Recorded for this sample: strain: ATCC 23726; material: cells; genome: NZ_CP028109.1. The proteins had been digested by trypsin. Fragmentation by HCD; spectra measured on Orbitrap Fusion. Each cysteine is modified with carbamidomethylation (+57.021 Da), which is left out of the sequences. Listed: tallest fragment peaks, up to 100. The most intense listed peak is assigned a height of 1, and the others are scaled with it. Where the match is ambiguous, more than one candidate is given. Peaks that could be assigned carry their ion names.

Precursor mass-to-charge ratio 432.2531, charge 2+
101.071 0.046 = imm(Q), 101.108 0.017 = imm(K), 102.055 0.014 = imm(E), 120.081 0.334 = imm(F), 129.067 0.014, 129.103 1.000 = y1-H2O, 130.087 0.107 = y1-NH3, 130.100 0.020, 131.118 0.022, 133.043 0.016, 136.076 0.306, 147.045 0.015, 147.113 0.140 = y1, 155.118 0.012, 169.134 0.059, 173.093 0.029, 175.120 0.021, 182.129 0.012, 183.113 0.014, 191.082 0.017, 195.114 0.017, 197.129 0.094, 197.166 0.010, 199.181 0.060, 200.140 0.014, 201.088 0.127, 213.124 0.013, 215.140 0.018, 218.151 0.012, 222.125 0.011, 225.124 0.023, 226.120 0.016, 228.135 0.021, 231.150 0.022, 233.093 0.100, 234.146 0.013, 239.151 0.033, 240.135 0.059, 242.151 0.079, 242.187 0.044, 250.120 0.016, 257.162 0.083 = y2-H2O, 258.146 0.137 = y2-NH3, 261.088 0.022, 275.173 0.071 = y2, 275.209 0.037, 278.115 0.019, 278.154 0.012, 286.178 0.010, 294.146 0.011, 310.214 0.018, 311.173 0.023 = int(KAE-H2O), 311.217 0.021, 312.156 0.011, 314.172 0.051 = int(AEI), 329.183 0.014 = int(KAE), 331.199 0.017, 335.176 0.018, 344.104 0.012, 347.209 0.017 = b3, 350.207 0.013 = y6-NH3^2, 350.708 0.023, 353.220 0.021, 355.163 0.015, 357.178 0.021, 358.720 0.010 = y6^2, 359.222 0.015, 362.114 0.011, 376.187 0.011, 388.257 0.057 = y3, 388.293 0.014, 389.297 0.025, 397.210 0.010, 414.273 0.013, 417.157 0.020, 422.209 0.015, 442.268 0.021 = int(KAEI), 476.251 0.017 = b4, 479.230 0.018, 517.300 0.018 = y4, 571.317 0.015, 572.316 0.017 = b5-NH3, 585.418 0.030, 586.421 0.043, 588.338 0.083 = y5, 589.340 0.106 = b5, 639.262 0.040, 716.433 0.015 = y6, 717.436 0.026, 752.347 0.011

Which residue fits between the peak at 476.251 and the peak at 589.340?
Gap of 113.089 observed, consistent with residue mass 113.084 for leucine or isoleucine (L/I).

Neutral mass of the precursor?
The expression (m/z − 1.00728) × 2 evaluates to 862.492 Da.

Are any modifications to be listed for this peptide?
No modifications to list.

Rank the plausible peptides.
{"FKAEIQK": "99%"}

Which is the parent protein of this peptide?
Organic solvent tolerance protein OstA (HMPREF0397_0253, D5RAL8), residues 689 to 695.

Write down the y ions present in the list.
y1, y2, y3, y4, y5 and y6.

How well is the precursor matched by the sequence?
Error in ppm: +0.5 (calculated m/z 432.2529).